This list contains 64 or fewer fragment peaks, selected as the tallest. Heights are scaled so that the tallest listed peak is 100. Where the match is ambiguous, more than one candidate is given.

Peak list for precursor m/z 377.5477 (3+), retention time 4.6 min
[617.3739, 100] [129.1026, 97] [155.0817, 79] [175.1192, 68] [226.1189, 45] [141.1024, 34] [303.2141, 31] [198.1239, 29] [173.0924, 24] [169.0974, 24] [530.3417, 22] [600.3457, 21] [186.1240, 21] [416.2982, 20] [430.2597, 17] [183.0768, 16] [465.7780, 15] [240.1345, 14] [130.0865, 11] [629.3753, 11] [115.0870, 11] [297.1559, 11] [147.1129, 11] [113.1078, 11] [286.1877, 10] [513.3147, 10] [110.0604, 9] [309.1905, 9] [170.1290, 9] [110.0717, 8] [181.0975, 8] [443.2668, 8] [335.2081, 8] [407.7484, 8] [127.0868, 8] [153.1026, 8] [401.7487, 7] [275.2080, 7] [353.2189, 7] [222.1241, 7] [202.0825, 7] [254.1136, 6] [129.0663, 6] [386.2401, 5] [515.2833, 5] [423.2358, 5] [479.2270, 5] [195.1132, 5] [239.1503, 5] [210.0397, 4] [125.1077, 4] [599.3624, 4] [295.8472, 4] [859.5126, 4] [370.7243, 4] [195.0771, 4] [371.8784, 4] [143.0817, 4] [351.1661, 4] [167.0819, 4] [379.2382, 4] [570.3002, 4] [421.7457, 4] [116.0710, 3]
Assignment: EAAGK[+57.0215]SNLKR [0.90]
PTMs: carbamidomethylation on K5
Formula: C46H83N17O16
Matched intensity: 39%
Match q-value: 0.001
Stretches of unproven order: E1-A2
Assignments: y1 (175.12); y2 (303.21); y3 (416.30); y4 (530.34); y5 (617.37); y5++ (309.19); y6++ (401.75); y7 (859.51); y7++ (430.26); y8++ (465.78); y2-NH3 (286.19); y4-NH3 (513.31); y5-H2O (599.36); y5-NH3 (600.35); y7-NH3++ (421.75); b2-H2O (183.08); b3-H2O (254.11); a2 (173.09)

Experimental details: The sample is from Mus musculus. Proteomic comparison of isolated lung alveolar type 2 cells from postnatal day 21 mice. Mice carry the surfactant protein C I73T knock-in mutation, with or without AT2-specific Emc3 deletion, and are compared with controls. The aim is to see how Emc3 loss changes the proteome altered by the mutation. Proteins were proteolysed with trypsin. Precursors were fragmented using HCD; instrument: Q Exactive HF.